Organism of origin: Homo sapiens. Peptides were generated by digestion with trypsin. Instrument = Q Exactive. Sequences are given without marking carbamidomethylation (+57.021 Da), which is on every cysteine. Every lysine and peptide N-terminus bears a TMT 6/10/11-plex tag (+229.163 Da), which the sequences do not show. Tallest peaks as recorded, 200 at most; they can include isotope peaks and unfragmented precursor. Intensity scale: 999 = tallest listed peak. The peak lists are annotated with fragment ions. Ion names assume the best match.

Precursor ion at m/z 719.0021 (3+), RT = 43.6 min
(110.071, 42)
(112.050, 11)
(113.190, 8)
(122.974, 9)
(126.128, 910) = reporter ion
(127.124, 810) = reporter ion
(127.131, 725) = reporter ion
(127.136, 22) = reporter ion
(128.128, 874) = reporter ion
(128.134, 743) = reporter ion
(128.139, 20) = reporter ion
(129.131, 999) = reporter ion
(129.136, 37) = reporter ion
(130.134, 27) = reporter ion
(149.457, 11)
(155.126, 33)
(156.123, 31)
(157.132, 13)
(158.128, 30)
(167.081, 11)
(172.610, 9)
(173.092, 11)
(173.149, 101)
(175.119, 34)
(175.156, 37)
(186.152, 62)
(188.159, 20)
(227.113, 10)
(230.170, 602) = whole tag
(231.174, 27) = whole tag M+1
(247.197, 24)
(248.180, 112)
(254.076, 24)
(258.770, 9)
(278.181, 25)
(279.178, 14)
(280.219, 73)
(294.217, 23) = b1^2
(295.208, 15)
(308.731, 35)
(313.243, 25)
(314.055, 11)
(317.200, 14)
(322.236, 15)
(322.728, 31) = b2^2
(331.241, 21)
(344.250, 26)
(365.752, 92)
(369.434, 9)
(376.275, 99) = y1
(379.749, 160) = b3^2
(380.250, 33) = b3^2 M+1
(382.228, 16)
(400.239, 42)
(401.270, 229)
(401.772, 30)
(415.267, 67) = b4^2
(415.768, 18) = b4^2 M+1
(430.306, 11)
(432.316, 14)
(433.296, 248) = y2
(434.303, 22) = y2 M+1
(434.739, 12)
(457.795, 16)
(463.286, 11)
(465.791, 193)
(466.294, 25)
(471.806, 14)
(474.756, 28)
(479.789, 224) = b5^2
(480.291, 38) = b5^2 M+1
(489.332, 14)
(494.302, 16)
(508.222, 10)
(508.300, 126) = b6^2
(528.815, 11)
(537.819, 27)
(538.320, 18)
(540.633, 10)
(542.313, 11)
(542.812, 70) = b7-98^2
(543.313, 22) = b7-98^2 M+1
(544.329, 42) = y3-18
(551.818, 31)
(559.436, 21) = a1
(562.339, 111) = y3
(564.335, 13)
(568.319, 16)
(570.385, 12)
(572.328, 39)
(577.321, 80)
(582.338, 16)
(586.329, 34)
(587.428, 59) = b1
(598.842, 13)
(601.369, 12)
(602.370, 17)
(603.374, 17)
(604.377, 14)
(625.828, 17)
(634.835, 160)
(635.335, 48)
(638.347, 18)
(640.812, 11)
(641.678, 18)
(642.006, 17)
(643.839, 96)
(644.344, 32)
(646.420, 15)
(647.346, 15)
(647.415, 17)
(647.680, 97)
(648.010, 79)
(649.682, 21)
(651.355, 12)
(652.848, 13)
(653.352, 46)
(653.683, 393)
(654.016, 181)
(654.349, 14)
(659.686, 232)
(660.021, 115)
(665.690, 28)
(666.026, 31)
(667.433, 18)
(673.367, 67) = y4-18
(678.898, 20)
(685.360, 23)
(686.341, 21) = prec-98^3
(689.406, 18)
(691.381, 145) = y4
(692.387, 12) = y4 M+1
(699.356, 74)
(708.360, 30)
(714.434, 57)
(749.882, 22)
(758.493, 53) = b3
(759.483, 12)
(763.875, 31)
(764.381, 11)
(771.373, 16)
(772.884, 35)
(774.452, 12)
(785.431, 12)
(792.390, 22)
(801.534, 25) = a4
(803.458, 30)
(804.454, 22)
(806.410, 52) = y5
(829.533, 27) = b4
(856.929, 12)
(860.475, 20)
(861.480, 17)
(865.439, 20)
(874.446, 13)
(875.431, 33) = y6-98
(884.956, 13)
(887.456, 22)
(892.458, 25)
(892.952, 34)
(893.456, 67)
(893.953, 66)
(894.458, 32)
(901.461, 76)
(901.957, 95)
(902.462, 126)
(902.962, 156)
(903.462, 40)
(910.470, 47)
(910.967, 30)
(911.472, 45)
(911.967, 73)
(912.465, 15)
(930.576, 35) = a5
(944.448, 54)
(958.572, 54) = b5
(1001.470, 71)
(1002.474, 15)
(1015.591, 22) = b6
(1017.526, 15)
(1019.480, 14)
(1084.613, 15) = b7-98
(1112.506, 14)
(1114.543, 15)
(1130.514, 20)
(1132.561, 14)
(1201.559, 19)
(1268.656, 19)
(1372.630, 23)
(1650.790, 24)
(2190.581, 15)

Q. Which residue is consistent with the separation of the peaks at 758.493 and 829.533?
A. A gap of 71.040 fits alanine (A), residue mass 71.037.

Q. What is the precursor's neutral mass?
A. A neutral mass of 2153.984 Da follows from (m/z − 1.00728) × 3.

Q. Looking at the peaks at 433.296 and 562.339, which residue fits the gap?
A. Taking the difference yields 129.043, in agreement with glutamate (E), residue mass 129.043.

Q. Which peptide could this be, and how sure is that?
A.
#1 KGNAEGS[Phospho]S[Phospho]DEEGK (99%)

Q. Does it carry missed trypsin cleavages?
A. Missed cleavage count: 1; located after K1.

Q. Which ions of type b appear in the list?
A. b1, b2, b3, b4, b5 and b6.